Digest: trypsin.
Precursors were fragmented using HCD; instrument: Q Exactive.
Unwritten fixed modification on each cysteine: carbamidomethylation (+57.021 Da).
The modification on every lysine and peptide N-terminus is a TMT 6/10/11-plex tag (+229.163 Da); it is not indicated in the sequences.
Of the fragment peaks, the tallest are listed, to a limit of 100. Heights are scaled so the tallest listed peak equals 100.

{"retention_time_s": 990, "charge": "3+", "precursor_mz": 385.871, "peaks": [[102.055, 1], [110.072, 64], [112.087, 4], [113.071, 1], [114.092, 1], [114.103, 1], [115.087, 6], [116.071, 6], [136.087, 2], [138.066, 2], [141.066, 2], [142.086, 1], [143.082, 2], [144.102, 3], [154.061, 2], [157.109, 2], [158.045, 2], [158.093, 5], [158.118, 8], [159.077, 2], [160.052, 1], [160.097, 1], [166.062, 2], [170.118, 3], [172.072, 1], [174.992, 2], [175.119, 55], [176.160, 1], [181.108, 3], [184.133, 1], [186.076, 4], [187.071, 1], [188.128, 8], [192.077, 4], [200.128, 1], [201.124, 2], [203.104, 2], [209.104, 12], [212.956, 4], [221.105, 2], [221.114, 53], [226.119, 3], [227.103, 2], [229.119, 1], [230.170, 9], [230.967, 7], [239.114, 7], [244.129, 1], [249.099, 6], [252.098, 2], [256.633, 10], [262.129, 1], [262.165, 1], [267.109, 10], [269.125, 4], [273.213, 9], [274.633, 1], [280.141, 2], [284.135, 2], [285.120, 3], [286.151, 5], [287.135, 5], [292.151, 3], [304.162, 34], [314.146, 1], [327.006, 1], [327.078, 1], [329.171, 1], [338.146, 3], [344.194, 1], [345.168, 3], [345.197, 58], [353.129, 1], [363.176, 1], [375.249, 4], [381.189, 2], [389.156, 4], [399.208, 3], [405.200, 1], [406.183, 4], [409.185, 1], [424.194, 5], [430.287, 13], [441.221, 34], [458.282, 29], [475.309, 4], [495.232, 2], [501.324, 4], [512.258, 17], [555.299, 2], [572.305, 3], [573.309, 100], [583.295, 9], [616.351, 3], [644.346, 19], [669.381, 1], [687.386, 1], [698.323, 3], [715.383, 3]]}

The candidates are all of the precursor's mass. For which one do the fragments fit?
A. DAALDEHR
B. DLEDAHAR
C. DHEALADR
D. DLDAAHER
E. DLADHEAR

D = DLDAAHER.

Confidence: 99%
Fragment annotation:
y1	175.119
y2	304.162
y3	441.221
y3^2+	221.114
y4	512.258
y4^2+	256.633
y5	583.295
y5^2+	292.151
y6	698.323
b1	345.197
b2	458.282
b3	573.309
b4	644.346
b5	715.383
y1-18	157.109
y1-17	158.093
y2-18	286.151
y2-17	287.135
y3-17	424.194
y4-17	495.232
b3-18	555.299
a2	430.287
a4	616.351
a5	687.386
internal AA-28	115.087
internal AA	143.082
internal DA-28	159.077
internal AH-28	181.108
internal DA	187.071
internal LD-28	201.124
internal AH	209.104
internal LD	229.119
internal HE-28	239.114
internal HE-18	249.099
internal HE	267.109
internal AAH	280.141
internal AHE	338.146
internal AAHE	409.185
imm. E	102.055
imm. H	110.072
imm. R-17	112.087
cleaved tag	230.170